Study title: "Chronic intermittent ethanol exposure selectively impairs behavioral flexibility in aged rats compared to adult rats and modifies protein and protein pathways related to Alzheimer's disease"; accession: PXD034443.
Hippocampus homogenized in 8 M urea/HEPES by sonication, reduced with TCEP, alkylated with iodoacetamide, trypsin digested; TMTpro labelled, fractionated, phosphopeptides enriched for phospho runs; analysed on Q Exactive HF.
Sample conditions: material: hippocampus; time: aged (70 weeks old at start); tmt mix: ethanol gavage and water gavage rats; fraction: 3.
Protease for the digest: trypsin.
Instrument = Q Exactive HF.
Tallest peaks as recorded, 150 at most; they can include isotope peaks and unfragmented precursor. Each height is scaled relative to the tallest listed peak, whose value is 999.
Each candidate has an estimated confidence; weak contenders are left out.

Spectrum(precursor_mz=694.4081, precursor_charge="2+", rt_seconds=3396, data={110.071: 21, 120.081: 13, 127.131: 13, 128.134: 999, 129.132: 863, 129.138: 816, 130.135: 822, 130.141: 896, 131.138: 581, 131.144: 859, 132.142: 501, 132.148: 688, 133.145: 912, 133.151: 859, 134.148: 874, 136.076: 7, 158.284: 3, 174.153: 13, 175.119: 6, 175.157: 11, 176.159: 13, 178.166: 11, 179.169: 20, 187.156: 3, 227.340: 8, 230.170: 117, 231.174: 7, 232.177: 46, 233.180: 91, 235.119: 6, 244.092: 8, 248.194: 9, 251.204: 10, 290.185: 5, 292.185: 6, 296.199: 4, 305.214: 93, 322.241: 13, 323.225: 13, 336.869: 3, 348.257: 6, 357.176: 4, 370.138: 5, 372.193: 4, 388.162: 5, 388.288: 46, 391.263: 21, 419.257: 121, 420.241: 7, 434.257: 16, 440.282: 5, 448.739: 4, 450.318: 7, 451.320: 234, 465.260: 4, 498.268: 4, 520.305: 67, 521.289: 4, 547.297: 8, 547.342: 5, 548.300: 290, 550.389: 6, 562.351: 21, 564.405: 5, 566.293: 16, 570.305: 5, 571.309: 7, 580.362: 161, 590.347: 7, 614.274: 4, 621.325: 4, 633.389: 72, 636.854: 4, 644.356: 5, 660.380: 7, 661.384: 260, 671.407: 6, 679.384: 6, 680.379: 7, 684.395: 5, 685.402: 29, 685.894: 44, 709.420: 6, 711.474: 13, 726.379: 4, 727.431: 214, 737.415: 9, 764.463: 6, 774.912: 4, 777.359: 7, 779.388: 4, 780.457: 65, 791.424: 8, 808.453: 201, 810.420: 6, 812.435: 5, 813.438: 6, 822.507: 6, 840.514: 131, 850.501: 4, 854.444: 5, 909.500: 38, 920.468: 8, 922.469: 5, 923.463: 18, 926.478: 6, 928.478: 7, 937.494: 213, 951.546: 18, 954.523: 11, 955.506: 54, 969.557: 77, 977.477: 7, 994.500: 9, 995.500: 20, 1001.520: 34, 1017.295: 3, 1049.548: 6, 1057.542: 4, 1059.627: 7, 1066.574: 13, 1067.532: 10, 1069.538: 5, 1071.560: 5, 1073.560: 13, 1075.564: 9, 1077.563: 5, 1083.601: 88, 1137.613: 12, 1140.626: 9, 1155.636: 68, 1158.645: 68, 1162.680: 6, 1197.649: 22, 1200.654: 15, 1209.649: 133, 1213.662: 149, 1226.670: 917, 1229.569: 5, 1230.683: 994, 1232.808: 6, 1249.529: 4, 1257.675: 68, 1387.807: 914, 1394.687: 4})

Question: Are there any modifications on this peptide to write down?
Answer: Affirmative: a TMTpro tag on the N-terminus and a TMTpro tag on K7.

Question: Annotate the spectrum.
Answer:
120.081: Imm-F
127.131: reporter
128.134: reporter
129.132: reporter
129.138: reporter
130.135: reporter
130.141: reporter
131.138: reporter
131.144: reporter
132.142: reporter
132.148: reporter
133.145: reporter
133.151: reporter
134.148: reporter
305.214: cleaved tag
348.257: a1
451.320: y1
498.268: y6-NH3 2+
520.305: a3
548.300: b3
562.351: y2-H2O
580.362: y2
633.389: a4
661.384: b4
685.402: prec-H2O 2+
685.894: prec-NH3 2+
709.420: y3-H2O
727.431: y3
780.457: a5
808.453: b5
822.507: y4-H2O
840.514: y4
909.500: a6
937.494: b6
1387.807: prec

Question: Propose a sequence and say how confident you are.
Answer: [+304.2071]-AGDLFEK[+304.2071], 0.98

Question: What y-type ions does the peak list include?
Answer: y1, y2, y3 and y4.

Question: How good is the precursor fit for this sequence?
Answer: The deviation from the calculated m/z of 694.4075 is +0.9 ppm.

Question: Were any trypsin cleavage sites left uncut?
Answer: Missed cleavages: none.

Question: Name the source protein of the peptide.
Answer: Intraflagellar transport protein 172 homolog (Ift172, Q9JKU3), residues 815 to 821 (shared; other genes: 1).